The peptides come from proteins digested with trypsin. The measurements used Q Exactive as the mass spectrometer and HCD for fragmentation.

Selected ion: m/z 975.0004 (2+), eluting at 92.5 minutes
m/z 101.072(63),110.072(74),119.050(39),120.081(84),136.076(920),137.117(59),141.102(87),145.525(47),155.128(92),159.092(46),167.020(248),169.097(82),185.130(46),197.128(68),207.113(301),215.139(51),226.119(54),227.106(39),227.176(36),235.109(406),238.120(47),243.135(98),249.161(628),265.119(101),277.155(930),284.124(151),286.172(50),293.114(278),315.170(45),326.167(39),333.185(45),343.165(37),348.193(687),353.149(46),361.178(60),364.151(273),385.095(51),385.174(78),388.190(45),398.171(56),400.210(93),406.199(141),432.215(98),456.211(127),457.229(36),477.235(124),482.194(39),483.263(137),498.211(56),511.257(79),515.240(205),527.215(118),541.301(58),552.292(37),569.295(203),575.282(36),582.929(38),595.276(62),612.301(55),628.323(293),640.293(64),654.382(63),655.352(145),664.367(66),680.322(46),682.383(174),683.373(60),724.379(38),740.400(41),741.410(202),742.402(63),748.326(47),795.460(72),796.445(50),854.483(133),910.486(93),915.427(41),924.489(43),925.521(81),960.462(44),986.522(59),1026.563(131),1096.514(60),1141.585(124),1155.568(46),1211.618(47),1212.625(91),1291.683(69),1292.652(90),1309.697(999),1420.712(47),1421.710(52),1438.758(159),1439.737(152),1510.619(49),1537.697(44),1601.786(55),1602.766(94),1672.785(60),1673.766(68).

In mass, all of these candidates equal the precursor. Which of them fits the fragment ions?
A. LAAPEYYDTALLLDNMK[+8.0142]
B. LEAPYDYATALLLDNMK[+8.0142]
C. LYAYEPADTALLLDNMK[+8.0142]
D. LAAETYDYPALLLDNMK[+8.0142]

The peptide is LYAYEPADTALLLDNMK[+8.0142] (C).

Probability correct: 99%
Fragment matches: 1309.697 = y12 | 277.155 = b2 | 136.076 = Imm-Y | 348.193 = b3 | 249.161 = a2 | 235.109 = internal YA | 207.113 = internal YA-CO | 628.323 = y5 | 293.114 = internal YE | 364.151 = internal AYE | 515.240 = y4 | 569.295 = internal PADTAL | 741.410 = y6 | 1438.758 = y13 | 284.124 = internal PAD | 655.352 = y12^2 | 483.263 = a4 | 854.483 = y7 | 1026.563 = y9 | 456.211 = internal PADTA | 1141.585 = y10 | 527.215 = internal YAYE | 265.119 = internal YE-CO | 400.210 = y3 | 155.128 = y1 | 1212.625 = y11 | 1292.652 = y12-NH3 | 141.102 = internal PA-CO | 169.097 = internal PA | 925.521 = y8 | 511.257 = b4 | 385.174 = internal PADT | 1291.683 = y12-H2O | 640.293 = b5 | 137.117 = y1-H2O | 398.171 = internal YAY | 498.211 = y4-NH3 | 1601.786 = y14 | 612.301 = a5 | 1421.710 = y13-NH3 | 286.172 = y2 | 1420.712 = y13-H2O | 185.130 = internal AL | 724.379 = y6-NH3 | 343.165 = internal LDN | 227.176 = internal LL